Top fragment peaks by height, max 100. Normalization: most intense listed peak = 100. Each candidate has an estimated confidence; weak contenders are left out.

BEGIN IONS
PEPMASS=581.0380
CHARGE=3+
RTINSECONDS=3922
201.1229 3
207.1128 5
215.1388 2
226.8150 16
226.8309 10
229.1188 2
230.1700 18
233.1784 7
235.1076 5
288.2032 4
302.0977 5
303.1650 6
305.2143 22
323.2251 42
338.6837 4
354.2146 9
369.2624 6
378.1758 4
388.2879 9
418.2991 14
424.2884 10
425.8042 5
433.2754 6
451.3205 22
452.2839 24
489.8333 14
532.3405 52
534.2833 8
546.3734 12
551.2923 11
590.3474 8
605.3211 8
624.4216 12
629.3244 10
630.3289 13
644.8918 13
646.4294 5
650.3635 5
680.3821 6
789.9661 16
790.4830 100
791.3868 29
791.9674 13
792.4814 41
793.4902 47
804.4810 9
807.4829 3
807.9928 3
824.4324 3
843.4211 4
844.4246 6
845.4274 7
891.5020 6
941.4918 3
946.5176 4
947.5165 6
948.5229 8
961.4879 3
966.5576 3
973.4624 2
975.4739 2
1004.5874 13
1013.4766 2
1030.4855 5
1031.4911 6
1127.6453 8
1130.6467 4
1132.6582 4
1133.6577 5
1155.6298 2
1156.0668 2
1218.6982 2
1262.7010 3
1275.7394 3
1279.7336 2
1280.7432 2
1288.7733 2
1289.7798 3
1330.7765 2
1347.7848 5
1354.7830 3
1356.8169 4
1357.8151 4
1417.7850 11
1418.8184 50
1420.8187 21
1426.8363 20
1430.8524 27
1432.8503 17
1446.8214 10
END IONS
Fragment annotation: y5 at 551.2923, y6 at 650.3635, y8 at 891.5020, y9 at 1004.5874, b1^2+ at 369.2624, b2^2+ at 425.8042, b3^2+ at 489.8333, b4^2+ at 546.3734, b6^2+ at 624.4216, y3-17 at 378.1758, intact tag at 305.2143
Proposed peptides:
#1 [+304.2071]-K[+304.2071]LQLVGVGYR (confidence 90%)
Modifications: a TMTpro tag on the N-terminus and a TMTpro tag on K1
Elemental formula: C68[13C]14H139N17[15N]4O19
Error: +0.8 ppm
Intensity explained: 11%
Backbone bonds with an ion: 6 of 9
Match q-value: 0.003
Measured neutral mass: 1740.092 Da
Stretches of unproven order: V7-R10

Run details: Cleaved with trypsin. The instrument was Orbitrap Fusion Lumos.